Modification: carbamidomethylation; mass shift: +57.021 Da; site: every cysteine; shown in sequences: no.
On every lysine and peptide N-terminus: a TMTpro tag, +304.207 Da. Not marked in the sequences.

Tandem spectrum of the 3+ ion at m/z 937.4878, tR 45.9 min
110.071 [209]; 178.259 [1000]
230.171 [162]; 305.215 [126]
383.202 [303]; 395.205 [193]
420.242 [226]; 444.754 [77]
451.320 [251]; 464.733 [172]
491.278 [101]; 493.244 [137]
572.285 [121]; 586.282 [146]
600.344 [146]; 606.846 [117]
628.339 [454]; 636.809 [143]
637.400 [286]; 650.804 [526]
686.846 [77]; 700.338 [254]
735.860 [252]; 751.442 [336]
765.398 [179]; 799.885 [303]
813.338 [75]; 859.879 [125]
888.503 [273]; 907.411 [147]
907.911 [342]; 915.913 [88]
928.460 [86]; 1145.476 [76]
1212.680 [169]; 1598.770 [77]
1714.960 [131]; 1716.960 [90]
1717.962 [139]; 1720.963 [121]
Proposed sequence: DAHHYGWEVAQPVQHNWK 99%
Error: +2.9 ppm; Matched intensity: 63%; Cleavages seen: 15 of 17; Taxon: Mus musculus
Marked peaks:
  110.071 imm. H
  305.215 intact tag
  383.202 b4++
  420.242 b1
  444.754 y4++
  451.320 y1
  464.733 b5++
  491.278 b2
  493.244 b6++
  586.282 b7++
  600.344 a3
  606.846 y7++
  628.339 b3
  637.400 y2
  650.804 b8++
  700.338 b9++
  735.860 b10++
  751.442 y3
  765.398 b4
  799.885 b11++
  888.503 y4
  928.460 b5
  1212.680 y7
  1598.770 b11

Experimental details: The sample analysed here came from Mus musculus. Heart tissue was minced, homogenized and lysed in 9 M urea, 50 mM Tris pH 8 with phosphatase and protease inhibitors. LC-MS/MS was run on an Orbitrap Fusion Lumos. Recorded for this sample: material: heart. Digestion: trypsin. Spectra were acquired by HCD fragmentation; the instrument was Orbitrap Fusion Lumos.